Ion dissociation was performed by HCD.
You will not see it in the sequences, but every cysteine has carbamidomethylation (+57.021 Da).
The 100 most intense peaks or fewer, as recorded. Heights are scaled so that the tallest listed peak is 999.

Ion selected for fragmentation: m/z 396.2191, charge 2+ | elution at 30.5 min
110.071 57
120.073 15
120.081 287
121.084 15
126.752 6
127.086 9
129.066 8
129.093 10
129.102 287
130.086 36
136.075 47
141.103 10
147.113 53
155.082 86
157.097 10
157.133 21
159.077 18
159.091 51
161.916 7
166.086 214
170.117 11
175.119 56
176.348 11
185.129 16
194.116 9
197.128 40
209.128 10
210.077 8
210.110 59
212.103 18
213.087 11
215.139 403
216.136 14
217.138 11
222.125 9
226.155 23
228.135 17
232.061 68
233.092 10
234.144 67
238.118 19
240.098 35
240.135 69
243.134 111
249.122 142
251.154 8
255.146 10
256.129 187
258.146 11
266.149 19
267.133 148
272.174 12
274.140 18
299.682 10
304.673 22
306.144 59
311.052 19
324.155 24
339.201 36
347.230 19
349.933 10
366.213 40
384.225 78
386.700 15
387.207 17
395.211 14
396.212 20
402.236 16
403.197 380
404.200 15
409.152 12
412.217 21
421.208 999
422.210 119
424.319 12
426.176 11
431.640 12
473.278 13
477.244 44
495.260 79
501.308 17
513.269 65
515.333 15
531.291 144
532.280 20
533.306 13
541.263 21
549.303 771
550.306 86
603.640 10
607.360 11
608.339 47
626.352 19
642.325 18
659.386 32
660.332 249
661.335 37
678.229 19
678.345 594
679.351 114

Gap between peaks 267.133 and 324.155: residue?
The spacing comes out at 57.022. That corresponds to glycine (G), residue mass 57.021.

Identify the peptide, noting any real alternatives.
LEKPGTF
How sure: secure, 99%
Next best: none

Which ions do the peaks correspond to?
421.208: y4; 549.303: y5; 678.345: y6; 215.139: a2; 403.197: y4-18; 120.081: imm(F); 660.332: y6-18; 166.086: y1; 256.129: int(PGT); 267.133: y2; 531.291: y5-18; 249.122: y2-18; 422.210: y4+i; 679.351: y6+i; 243.134: b2; 550.306: y5+i; 155.082: int(PG); 384.225: int(KPGT); 240.135: int(EK-18); 306.144: y3-18; 608.339: b6-18; 661.335: y6-18+i; 324.155: y3; 226.155: int(KP); 304.673: b6-18^2; 412.217: int(EKPG); 532.280: y5-17; 238.118: int(PGT-18); 626.352: b6; 266.149: y5-18^2; 159.077: int(GT); 404.200: y4-18+i; 121.084: imm(F)+i; 258.146: int(EK); 127.086: int(PG-28)